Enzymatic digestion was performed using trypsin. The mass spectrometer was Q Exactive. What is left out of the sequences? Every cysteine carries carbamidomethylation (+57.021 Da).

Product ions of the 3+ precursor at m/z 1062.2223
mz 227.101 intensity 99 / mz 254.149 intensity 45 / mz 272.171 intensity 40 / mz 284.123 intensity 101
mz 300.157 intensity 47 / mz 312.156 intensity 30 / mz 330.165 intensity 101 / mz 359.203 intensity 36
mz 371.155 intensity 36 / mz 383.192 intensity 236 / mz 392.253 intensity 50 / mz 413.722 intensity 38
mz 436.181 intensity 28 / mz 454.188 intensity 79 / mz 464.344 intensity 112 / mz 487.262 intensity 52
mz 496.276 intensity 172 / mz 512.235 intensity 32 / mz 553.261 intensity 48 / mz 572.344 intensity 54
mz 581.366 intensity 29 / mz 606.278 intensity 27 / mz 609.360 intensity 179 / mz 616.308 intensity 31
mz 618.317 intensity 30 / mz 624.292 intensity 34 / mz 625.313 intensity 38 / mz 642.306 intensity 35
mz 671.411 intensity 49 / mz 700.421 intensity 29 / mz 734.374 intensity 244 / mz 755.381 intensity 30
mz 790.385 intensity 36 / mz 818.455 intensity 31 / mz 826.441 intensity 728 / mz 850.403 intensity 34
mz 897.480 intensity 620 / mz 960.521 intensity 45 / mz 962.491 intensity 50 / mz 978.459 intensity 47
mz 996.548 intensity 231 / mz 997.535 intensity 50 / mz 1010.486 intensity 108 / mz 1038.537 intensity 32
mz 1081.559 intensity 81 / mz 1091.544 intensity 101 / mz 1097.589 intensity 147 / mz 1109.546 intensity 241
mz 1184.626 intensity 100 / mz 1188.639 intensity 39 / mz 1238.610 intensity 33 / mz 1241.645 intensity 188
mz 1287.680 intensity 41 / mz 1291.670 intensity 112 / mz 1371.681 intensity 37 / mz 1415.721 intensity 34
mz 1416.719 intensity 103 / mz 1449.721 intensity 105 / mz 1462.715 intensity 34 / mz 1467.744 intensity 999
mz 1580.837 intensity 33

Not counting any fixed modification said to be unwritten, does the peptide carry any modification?
Modifications to report: none.

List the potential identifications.
LSELAEFYGVPVGELLPEGSTVAPLEQSPR
ID confidence: secure, 99%

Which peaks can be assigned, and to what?
227.101 = int(PE); 254.149 = int(GVP); 272.171 = y2; 284.123 = int(PEG); 300.157 = int(GEL); 312.156 = b3-H2O; 330.165 = b3; 359.203 = y3; 371.155 = int(PEGS); 383.192 = int(PVGE); 413.722 = y7^2; 487.262 = y4; 496.276 = b5-H2O; 609.360 = int(PVGELL); 616.308 = y5; 625.313 = b6-H2O; 734.374 = y14^2; 790.385 = b7; 826.441 = y7; 897.480 = y8; 996.548 = y9; 1010.486 = b9; 1038.537 = y20^2; 1081.559 = a10; 1091.544 = b10-H2O; 1097.589 = y10; 1109.546 = b10; 1184.626 = y11; 1241.645 = y12; 1287.680 = b12-H2O; 1371.681 = y26^2; 1449.721 = y14-H2O; 1467.744 = y14; 1580.837 = y15

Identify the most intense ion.
Peak m/z 1467.744 -> y14: the last 14 residues (PEGSTVAPLEQSPR), charge 1+.

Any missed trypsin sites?
It has none.

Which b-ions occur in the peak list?
b3, b7, b9 and b10.

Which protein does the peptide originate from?
Transcriptional regulator (DNA-binding protein) (FRAAL5240, Q0RF75), residues 58 to 87.